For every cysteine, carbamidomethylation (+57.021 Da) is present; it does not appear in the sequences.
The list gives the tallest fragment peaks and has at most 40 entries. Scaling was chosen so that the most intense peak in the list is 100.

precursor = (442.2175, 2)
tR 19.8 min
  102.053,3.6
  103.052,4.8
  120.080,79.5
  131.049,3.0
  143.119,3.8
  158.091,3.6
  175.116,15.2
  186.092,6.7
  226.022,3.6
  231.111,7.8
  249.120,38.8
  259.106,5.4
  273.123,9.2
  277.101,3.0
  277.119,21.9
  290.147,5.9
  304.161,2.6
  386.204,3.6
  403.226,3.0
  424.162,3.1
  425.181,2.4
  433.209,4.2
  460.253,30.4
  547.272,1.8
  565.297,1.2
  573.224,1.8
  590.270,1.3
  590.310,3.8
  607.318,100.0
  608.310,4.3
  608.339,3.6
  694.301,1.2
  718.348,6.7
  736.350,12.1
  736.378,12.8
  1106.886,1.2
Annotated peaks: 102.053 [imm. E], 120.080 [imm. F], 158.091 [y1-NH3], 175.116 [y1], 249.120 [a2], 259.106 [b2-H2O], 273.123 [y2-NH3], 277.119 [b2], 290.147 [y2], 304.161 [y5²⁺], 386.204 [y3-NH3], 403.226 [y3], 433.209 [p-H2O²⁺], 460.253 [y4], 590.310 [y5-NH3], 607.318 [y5], 718.348 [y6-H2O], 736.350 [y6]
Candidate sequences:
1. FEFGIDR (very strong, 99%)
Modifications: none | Calculated mass: 882.4236 Da | Explained intensity: 84% | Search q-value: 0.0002 | Observed mass: 882.420 Da

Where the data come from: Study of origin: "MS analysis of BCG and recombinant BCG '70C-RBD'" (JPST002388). Recorded for this sample: organism: Mycobacterium bovis BCG; medium: Sauton medium; extract: SDS-PAGE gel band, in-gel trypsin digest. enzyme=trypsin. The data come from TripleTOF 5600.